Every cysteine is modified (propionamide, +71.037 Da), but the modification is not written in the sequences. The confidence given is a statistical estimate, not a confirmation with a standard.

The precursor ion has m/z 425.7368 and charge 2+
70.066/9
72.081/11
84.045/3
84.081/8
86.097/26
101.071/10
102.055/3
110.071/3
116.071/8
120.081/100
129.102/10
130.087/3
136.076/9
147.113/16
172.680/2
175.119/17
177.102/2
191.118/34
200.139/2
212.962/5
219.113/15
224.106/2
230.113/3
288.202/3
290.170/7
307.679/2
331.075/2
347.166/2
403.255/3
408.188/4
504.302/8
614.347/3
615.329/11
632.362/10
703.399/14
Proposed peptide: FAQTLE(+14.02)K
Estimated confidence: 90%
Modifications: methylation on E6
Formula: C39H63N9O12
Precursor error: -0.7 ppm
Explained intensity: 77%
Bonds covered: 6 of 6
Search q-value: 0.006
Source protein: Isocitrate dehydrogenase [NADP], mitochondrial (IDH2, Q04467)
Precursor neutral mass: 849.459 Da
Labelled peaks: y1 (147.113) | y2 (290.170) | y3 (403.255) | y4 (504.302) | y5 (632.362) | y6 (703.399) | b2 (219.113) | y1-H2O (129.102) | y1-NH3 (130.087) | y5-H2O (614.347) | y5-NH3 (615.329) | y5-H2O++ (307.679) | a2 (191.118) | internal-QT (230.113) | Imm-Q-NH3 (84.045) | Imm-K-NH3 (84.081) | Imm-L/I (86.097) | Imm-Q (101.071) | Imm-F (120.081)

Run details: Material from Bos taurus was analysed. The sample: strain: German Holstein; material: kidney cortex and medulla; medium: total mixed ration, 15% crude protein. The digesting enzyme was trypsin. Instrument for these spectra: Q Exactive HF.